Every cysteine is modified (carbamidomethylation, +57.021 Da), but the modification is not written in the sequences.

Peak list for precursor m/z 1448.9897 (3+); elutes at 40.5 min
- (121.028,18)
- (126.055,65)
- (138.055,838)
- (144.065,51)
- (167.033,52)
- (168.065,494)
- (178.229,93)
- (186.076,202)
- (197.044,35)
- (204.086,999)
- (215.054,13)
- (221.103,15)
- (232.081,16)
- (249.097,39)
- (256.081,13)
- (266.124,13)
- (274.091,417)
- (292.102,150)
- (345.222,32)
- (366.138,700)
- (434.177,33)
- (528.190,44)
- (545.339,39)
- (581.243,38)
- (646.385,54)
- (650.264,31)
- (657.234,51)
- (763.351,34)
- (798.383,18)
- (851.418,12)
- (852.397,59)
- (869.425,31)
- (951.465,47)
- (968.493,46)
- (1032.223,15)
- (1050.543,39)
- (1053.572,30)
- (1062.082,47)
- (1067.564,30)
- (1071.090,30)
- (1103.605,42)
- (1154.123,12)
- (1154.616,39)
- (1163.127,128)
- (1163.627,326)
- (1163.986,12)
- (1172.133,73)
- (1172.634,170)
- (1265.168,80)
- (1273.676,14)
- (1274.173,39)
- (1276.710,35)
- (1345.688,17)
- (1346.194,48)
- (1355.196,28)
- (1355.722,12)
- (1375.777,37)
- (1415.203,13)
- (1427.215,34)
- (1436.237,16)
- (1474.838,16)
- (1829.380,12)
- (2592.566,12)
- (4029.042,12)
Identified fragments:
y3 345.222
y5 545.339
y6 646.385
b2 266.124
b7 798.383
b8 869.425
b9 968.493
b10 1067.564
b2-NH3 249.097
b4-NH3 434.177
b5-NH3 581.243
b8-H2O 851.418
b8-NH3 852.397
b9-NH3 951.465
b10-NH3 1050.543
ox HexNAc fragment 138.055
ox HexNAc fragment 144.065
ox HexNAc-2H2O 168.065
ox HexNAc-H2O 186.076
ox HexNAc 204.086
ox NeuAc-H2O 274.091
ox NeuAc 292.102
ox HexHexNAc 366.138
ox Hex2HexNAc 528.190
ox HexHexNAcNeuAc 657.234
Y1²⁺ 1172.133
Y2²⁺ 1273.676
Y1²⁺ isotope 1172.634
Y2²⁺ isotope 1274.173
Plausible peptides:
- QHGQFSLAVVSLN[Glycan:HexNAc4Hex5NeuAc2]ITSLGLR, 90%
Chemical formula: C179H294N34O89
Explained intensity: 77%
From protein: Epidermal growth factor receptor (EGFR, P00533)
Measured neutral mass: 4343.947 Da

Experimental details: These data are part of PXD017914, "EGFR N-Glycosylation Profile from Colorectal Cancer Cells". The sample material stems from Homo sapiens. The digesting enzyme was trypsin. Acquired on Orbitrap Fusion with HCD.